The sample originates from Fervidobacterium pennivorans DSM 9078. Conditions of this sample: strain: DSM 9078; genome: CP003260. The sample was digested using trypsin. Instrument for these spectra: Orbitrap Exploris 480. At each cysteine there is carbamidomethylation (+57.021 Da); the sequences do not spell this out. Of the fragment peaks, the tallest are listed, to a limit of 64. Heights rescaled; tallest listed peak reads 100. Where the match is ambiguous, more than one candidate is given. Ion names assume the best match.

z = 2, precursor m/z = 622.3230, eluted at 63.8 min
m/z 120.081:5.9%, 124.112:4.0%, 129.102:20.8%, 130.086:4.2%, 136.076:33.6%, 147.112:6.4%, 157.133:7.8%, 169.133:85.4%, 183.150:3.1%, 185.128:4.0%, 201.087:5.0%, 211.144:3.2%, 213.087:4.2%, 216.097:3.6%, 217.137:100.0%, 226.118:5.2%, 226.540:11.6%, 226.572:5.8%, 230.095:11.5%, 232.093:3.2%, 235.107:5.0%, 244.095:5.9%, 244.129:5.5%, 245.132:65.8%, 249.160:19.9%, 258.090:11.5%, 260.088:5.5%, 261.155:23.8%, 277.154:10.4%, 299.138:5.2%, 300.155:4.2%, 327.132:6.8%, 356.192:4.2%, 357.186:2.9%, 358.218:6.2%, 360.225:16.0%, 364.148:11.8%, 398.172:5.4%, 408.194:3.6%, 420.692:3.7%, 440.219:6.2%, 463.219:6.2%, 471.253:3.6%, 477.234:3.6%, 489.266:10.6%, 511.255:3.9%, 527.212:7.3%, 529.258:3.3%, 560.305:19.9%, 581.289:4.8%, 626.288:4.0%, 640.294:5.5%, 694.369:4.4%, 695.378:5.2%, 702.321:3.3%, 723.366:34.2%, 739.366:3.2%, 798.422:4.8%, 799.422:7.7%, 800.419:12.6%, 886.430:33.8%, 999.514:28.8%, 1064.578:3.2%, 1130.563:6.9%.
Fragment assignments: 217.137 a2 | 245.132 b2 | 723.366 y6 | 886.430 y7 | 136.076 Imm-Y | 999.514 y8 | 261.155 y2 | 129.102 y1-H2O | 249.160 internal LY-CO | 560.305 y5 | 360.225 y3 | 364.148 internal YAE | 489.266 y4 | 277.154 internal LY | 527.212 internal YYAE | 1130.563 y9 | 327.132 internal YY | 147.112 y1 | 463.219 internal YAEV | 358.218 b3 | 440.219 internal LYY | 244.129 y2-NH3 | 398.172 internal YYA | 299.138 internal YY-CO | 201.087 internal AE | 235.107 internal YA | 300.155 internal AEV | 130.086 y1-NH3 | 511.255 internal LYYA | 408.194 internal MLY | 471.253 y4-H2O
What it could be:
1. LMLYYAEVNK 99%
PTMs: none
Monoisotopic mass: 1242.6318 Da
Precursor mass error: -0.3 ppm
Bond coverage: 9 of 9
Taxon: Fervidobacterium pennivorans
Precursor neutral mass: 1242.631 Da
Order not fixed by the main ion series: none